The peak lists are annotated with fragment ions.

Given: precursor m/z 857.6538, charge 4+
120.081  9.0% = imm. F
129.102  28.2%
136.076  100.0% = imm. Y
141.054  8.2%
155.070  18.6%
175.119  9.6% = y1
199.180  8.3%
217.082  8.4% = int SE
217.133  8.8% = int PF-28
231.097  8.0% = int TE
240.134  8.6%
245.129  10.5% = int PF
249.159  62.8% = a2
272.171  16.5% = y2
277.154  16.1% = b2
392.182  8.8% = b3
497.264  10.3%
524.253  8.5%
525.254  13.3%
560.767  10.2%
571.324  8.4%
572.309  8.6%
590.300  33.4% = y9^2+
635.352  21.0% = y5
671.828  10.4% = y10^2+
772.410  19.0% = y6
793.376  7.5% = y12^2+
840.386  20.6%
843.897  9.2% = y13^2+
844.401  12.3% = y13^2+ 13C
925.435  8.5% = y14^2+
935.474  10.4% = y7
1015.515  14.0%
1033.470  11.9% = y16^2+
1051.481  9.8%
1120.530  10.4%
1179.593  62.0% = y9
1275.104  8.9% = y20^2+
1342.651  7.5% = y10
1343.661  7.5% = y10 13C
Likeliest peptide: IYDKTEKPC(+57.02)LLSEYTENYPFYHSYLPR via the M+1 peak [high, 90%]
Modified residues: carbamidomethylation on C9
Molecular formula: C159H228N36O47S
Monoisotopic mass: 3425.6278 Da
Matched intensity: 72%
Cleavages seen: 14 of 26
From protein: Stabilizer of axonemal microtubules 1 (SAXO1, Q8IYX7)
Location: 24-50
Taxon: Homo sapiens
Stretches of unproven order: I1-Y2, K4-K7, P8-L11, S12-E13, E16-N17, P19-F20, S23-L25

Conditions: The biological source of the sample is Homo sapiens. Experimental condition: material: ejaculated spermatozoa. Digestion was done with trypsin. How were the ions fragmented? By HCD.